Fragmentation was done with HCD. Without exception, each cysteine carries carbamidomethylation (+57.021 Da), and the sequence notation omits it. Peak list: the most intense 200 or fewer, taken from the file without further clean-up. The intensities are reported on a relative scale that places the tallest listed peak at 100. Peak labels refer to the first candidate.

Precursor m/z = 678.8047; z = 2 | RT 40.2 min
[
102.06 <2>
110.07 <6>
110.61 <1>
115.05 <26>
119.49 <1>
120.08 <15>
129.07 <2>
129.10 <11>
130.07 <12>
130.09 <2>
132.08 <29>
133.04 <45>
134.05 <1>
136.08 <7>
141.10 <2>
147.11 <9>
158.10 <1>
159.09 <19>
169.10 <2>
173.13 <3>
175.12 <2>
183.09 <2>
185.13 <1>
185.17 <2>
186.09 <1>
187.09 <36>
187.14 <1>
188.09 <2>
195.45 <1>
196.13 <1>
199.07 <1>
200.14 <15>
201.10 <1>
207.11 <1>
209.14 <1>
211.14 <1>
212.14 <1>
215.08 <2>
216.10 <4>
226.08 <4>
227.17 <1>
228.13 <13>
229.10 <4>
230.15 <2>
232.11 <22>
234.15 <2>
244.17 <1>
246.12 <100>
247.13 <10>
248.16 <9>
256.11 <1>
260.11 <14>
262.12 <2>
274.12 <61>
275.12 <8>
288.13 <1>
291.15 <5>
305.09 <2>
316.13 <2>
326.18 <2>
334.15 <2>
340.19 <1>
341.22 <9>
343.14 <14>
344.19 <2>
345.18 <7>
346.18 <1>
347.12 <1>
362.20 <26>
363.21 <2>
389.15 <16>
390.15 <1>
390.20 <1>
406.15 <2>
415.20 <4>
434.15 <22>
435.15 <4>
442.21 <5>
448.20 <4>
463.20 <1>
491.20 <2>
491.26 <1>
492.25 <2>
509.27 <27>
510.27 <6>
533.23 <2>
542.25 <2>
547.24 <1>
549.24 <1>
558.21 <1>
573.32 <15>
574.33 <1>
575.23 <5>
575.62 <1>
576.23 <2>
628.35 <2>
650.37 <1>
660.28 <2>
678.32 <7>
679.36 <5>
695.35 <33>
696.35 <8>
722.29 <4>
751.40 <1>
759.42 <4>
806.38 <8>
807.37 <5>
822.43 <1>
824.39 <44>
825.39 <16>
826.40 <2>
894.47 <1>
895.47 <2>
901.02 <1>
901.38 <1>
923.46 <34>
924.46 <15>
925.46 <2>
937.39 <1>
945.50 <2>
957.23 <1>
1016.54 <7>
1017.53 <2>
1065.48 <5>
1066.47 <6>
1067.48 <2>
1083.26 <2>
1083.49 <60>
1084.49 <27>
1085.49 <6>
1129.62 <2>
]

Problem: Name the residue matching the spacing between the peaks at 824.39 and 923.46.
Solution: The interval measures 99.07 and matches valine (V), residue mass 99.07.

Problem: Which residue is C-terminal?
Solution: Lysine, written K.

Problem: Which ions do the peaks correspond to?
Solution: 102.06 Imm-E; 120.08 Imm-F; 129.10 y1-H2O; 130.09 y1-NH3; 133.04 Imm-C(cam); 134.05 Imm-C(cam) isotope; 147.11 y1; 159.09 Imm-W; 216.10 int(NT); 230.15 y2-H2O; 232.11 int(CV-CO); 246.12 a2; 247.13 a2 isotope; 248.16 y2; 256.11 b2-H2O; 260.11 int(CV); 262.12 int(FN); 274.12 b2; 275.12 b2 isotope; 288.13 int(EW-CO); 316.13 int(EW); 334.15 int(WF); 344.19 y3-H2O; 345.18 y3-NH3; 347.12 int(WC); 362.20 y3; 363.21 y3 isotope; 389.15 int(CVE); 390.15 int(CVE) isotope; 406.15 a3; 415.20 int(VEW); 434.15 b3; 435.15 b3 isotope; 448.20 int(WFN); 463.20 int(EWF); 491.26 y4-H2O; 492.25 y4-NH3; 509.27 y4; 510.27 y4 isotope; 542.25 y8^2; 549.24 int(WFNT); 575.23 int(WCVE); 576.23 int(WCVE) isotope; 695.35 y5; 696.35 y5 isotope; 806.38 y6-H2O; 807.37 y6-NH3; 824.39 y6; 825.39 y6 isotope; 826.40 y6 2nd isotope; 923.46 y7; 924.46 y7 isotope; 1065.48 y8-H2O; 1066.47 y8-NH3; 1083.49 y8; 1084.49 y8 isotope

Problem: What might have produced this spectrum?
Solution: SWCVEWFNTK
Estimated probability: 99%
Also possible: -

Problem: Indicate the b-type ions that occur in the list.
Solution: b2 and b3.

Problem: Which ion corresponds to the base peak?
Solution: Peak m/z 246.12 -> a2: the first 2 residues (SW), charge 1+, minus CO.